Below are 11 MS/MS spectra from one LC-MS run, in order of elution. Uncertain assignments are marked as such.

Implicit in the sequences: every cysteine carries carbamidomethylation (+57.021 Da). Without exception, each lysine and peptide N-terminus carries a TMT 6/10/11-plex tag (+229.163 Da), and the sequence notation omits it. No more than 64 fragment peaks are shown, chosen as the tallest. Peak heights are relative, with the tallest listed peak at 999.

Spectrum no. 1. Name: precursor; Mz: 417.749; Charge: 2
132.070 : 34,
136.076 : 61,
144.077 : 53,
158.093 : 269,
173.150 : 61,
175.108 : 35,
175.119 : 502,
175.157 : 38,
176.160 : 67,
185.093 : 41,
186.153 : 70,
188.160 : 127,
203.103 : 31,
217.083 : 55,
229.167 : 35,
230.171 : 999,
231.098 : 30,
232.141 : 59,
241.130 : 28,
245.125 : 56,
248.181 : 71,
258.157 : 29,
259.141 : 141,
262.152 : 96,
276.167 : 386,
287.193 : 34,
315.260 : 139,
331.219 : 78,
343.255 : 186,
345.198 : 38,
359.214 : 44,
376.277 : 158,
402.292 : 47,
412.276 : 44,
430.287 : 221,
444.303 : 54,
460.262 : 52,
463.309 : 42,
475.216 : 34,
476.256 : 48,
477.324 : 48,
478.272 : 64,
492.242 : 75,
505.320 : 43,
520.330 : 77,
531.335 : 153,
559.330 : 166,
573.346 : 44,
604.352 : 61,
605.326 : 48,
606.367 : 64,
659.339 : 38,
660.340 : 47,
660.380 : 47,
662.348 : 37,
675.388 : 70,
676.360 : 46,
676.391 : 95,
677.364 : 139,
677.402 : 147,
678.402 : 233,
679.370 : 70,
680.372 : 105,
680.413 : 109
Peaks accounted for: nothing assigned
Proposed peptide: unidentified

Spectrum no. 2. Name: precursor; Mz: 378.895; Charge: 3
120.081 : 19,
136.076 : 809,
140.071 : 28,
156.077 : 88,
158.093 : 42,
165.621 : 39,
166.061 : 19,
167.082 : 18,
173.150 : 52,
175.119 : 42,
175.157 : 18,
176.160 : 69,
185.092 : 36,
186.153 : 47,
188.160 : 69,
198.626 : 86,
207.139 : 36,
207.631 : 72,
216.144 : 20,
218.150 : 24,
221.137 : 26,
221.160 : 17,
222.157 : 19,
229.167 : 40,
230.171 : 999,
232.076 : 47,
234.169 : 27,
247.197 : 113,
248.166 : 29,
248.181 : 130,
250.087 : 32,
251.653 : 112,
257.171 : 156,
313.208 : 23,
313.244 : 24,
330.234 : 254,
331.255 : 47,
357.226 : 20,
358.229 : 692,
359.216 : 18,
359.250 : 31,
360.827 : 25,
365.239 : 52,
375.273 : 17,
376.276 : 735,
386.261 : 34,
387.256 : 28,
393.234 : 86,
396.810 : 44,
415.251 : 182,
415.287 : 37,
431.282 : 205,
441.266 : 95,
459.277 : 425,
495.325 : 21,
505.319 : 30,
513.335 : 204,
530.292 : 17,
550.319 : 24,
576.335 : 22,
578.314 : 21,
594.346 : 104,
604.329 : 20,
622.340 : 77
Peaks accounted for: nothing assigned
Proposed peptide: not identified

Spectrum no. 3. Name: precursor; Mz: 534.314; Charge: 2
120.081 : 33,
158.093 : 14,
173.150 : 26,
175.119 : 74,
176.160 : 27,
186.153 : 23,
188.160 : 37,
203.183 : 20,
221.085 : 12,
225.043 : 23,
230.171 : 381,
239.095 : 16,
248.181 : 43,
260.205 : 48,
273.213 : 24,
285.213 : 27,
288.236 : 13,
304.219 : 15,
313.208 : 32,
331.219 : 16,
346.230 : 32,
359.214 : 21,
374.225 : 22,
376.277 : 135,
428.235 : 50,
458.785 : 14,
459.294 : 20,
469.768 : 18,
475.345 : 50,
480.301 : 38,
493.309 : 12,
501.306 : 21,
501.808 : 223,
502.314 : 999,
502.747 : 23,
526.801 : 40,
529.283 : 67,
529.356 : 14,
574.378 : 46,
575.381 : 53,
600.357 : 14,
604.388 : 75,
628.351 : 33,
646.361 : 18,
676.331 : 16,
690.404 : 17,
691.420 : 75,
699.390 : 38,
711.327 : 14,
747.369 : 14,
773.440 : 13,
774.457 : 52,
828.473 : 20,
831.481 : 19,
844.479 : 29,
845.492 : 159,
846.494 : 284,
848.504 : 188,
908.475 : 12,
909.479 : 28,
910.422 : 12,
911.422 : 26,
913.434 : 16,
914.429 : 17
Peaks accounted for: nothing assigned
Proposed peptide: not identified

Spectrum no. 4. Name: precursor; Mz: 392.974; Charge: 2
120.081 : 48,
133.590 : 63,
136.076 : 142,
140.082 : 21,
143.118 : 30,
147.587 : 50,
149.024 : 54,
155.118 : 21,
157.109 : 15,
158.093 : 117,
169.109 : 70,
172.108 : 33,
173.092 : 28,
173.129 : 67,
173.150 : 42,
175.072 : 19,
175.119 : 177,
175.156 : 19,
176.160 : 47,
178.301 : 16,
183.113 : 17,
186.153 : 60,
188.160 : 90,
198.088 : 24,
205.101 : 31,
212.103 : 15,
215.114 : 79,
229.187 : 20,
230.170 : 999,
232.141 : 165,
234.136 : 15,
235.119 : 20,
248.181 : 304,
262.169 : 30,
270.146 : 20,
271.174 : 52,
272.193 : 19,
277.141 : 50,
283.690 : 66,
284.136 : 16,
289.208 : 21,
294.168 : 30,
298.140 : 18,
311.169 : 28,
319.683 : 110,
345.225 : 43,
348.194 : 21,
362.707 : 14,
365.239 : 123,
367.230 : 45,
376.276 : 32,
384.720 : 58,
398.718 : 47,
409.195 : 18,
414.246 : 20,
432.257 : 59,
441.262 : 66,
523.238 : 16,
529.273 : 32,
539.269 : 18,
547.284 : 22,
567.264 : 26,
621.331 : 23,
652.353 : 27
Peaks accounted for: nothing assigned
Proposed peptide: not identified

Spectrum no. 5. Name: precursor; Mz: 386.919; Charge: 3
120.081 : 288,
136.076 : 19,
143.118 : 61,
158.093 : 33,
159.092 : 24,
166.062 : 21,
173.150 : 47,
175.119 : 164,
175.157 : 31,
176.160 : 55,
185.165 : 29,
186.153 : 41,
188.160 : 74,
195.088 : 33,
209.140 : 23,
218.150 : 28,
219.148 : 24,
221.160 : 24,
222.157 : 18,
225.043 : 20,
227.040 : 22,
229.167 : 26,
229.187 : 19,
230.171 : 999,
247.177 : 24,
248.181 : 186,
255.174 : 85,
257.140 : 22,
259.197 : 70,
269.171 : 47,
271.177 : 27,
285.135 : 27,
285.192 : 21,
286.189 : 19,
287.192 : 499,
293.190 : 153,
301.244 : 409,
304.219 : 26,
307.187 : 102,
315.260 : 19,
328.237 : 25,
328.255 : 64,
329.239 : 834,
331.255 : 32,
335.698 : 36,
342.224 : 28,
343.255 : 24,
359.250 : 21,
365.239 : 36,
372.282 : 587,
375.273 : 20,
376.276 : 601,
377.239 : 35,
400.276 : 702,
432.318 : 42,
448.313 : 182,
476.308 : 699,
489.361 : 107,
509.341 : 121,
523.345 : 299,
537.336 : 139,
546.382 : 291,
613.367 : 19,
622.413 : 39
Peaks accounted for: nothing assigned
Proposed peptide: none found

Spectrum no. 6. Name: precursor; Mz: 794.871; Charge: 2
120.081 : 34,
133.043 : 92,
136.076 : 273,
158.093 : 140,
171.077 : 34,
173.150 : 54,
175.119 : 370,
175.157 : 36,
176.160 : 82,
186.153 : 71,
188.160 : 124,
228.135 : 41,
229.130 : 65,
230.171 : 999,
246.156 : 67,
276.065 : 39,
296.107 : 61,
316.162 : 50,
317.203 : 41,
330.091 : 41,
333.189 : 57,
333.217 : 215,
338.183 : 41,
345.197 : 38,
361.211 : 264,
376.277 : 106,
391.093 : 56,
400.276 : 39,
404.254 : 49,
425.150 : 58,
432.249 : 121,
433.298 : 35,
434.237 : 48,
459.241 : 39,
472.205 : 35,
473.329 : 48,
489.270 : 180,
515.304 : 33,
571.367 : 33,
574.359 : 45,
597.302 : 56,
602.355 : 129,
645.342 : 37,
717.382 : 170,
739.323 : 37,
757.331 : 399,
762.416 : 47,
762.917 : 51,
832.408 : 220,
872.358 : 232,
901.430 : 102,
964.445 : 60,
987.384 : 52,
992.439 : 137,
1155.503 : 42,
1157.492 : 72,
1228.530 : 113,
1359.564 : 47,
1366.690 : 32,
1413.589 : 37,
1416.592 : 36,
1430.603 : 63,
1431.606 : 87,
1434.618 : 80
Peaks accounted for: nothing assigned
Proposed peptide: no peptide assigned

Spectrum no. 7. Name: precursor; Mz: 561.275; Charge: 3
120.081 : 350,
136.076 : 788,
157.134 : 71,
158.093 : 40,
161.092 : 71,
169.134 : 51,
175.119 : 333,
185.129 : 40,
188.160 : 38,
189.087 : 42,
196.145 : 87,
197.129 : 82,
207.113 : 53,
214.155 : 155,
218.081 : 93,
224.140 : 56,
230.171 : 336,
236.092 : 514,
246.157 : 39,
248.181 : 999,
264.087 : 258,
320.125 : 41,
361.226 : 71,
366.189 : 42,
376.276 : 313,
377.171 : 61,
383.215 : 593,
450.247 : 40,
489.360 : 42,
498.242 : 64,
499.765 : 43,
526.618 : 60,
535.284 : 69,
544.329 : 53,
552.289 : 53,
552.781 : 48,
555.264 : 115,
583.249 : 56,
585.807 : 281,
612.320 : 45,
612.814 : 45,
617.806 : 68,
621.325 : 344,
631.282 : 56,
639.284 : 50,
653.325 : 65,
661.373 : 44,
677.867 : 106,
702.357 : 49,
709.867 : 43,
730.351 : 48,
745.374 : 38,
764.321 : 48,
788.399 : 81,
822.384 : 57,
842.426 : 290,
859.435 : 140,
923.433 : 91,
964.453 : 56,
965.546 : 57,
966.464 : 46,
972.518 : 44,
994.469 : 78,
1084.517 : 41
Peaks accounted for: nothing assigned
Proposed peptide: no peptide assigned

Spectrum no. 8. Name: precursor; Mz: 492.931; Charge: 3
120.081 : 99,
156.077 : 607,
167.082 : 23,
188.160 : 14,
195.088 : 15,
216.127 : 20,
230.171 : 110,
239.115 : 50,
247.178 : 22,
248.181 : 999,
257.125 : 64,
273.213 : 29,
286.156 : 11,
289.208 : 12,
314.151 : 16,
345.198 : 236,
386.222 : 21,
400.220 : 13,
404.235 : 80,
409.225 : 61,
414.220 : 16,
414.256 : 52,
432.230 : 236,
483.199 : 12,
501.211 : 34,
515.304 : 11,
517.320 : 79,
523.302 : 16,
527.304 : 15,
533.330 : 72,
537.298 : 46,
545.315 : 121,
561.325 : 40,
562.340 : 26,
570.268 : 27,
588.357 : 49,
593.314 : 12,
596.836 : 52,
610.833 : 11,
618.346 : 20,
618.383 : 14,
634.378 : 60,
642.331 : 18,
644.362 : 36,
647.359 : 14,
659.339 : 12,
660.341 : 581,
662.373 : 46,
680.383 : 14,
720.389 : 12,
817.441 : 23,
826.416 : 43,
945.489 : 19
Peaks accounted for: nothing assigned
Proposed peptide: no confident match

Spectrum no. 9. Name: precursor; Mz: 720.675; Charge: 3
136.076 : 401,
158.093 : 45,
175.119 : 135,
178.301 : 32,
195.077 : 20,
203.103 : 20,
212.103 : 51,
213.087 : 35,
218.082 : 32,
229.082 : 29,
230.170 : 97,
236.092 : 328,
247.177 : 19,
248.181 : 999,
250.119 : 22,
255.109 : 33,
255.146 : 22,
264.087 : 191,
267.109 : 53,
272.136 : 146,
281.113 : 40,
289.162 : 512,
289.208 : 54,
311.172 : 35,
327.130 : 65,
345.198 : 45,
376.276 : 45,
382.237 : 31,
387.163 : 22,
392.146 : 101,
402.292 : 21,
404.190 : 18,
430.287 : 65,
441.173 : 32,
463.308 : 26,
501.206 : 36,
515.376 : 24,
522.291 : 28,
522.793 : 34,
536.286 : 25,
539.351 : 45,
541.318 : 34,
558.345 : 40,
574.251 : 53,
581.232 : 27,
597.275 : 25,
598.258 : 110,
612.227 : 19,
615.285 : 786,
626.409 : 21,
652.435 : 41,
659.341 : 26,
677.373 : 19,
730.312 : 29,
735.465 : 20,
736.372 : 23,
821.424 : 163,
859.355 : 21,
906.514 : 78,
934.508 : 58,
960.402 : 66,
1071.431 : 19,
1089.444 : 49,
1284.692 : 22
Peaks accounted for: nothing assigned
Proposed peptide: not identified

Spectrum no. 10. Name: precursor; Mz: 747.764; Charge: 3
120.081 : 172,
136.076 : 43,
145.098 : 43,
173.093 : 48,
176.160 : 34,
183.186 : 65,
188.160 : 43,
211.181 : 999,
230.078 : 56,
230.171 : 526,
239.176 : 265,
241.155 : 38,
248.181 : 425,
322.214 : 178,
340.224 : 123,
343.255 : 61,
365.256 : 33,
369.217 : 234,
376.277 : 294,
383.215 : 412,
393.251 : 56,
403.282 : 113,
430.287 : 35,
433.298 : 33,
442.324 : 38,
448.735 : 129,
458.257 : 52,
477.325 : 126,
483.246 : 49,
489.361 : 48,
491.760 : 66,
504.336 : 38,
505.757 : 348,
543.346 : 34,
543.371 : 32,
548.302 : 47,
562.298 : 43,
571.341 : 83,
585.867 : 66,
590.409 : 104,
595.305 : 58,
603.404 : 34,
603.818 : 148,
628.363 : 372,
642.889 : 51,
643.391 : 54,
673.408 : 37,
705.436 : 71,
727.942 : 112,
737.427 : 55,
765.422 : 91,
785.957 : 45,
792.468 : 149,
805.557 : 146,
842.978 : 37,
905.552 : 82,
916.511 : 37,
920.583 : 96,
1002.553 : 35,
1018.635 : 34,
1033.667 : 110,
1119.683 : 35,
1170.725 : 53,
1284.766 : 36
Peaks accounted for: y1 376.277; y2 433.298; y3 504.336; y4 603.404; intact tag 230.171
Proposed peptide: QPEVGPASM[Oxidation]IVGNLVAGK (doubtful, 25%) or LEETITQARYSETLK selected as M+1 (doubtful, 5%) or none of these (leaning, 70%)
More than one peptide fits the precursor and some of the fragments.

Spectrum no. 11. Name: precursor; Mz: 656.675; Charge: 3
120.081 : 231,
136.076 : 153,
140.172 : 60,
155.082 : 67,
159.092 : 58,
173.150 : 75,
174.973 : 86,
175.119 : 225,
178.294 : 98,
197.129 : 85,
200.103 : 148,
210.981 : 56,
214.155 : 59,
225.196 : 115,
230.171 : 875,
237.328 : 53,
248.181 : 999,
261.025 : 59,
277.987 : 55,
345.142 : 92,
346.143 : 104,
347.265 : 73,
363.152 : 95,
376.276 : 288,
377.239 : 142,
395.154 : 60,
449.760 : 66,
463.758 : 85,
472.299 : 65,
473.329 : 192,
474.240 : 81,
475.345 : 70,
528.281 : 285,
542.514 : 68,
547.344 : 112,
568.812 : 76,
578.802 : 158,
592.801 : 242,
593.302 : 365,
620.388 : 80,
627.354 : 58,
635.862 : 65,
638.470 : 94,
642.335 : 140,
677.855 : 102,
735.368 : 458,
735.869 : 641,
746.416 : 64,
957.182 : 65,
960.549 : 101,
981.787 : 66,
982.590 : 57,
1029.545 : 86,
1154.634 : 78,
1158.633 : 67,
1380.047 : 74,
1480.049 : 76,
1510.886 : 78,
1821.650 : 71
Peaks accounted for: nothing assigned
Proposed peptide: not identified

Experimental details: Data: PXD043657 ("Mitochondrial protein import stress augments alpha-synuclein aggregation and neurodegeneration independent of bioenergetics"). organism=Mus musculus. Experimental condition: material: spinal cord, Triton X-100 insoluble fraction; extract: 0.5% Triton X-100 insoluble fraction. Protease: trypsin. MS instrument: Orbitrap Fusion Lumos.